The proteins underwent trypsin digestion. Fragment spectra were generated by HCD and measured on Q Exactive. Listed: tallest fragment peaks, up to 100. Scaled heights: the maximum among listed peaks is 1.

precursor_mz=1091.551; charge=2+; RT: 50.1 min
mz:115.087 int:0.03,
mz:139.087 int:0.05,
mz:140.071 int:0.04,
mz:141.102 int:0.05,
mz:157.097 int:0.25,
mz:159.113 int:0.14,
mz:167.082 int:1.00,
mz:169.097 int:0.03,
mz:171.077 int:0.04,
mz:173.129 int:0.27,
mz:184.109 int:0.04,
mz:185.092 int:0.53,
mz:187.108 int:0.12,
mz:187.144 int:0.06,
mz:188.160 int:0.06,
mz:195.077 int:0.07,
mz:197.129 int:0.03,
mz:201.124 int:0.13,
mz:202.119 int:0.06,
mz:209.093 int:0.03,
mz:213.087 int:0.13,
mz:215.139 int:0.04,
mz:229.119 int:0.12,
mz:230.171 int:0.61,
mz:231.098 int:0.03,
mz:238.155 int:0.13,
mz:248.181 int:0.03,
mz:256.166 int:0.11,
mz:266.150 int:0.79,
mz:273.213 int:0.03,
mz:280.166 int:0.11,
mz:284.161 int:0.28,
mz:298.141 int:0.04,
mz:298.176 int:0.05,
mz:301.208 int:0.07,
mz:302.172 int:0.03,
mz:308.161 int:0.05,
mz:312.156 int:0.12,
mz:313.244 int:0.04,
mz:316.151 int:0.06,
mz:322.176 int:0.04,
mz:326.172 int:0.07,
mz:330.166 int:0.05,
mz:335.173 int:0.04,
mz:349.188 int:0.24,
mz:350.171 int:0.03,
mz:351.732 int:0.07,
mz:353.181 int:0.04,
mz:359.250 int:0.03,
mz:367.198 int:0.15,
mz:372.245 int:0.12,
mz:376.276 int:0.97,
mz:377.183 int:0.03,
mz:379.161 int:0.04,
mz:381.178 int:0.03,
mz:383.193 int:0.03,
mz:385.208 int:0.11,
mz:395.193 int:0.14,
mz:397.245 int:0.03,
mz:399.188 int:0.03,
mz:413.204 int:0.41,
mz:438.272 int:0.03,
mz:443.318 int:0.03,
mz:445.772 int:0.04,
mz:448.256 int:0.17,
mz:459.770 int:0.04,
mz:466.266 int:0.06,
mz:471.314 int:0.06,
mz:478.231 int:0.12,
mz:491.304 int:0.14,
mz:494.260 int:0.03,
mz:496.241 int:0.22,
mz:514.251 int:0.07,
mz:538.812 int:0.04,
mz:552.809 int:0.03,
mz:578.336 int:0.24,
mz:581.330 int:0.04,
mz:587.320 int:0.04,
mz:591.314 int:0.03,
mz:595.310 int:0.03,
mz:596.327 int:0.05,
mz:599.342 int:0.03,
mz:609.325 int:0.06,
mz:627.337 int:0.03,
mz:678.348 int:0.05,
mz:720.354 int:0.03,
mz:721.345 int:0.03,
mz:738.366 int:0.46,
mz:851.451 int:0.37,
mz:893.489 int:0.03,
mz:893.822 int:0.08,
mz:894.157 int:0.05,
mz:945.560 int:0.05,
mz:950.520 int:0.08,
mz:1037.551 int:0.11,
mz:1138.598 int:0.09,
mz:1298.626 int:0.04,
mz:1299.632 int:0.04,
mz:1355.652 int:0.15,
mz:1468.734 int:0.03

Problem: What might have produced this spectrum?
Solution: SLPSVETLGC[+57.0215]TSVIC[+57.0215]SDK[+229.1629] 98%

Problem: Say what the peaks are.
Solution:
y1 376.276
PSV-H2O internal 266.150
whole tag 230.171
y4 738.366
PSVE internal 413.204
y5 851.451
PSV internal 284.161
a2 173.129
y3 578.336
b4-H2O 367.198
y10 1355.652
y2 491.304
b2 201.124
VET-H2O internal 312.156
b4 385.208
b3-H2O 280.166
y7 1037.551
y8 1138.598
y6 950.520
PSVET internal 514.251
b5-H2O 466.266
SVE internal 316.151
b3 298.176
VET internal 330.166
y9 M+1 1299.632
y9 1298.626
SVE-H2O internal 298.141
y1-NH3 359.250
b6-H2O 595.310
y4-NH3 721.345
LPSV internal 397.245
PSVETL internal 627.337
y4-H2O 720.354
y11 1468.734

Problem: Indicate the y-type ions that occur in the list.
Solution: y1, y2, y3, y4, y5, y6, y7, y8, y9, y10 and y11.

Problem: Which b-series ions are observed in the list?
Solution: b2, b3 and b4.

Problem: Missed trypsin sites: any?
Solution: Missed sites: 0.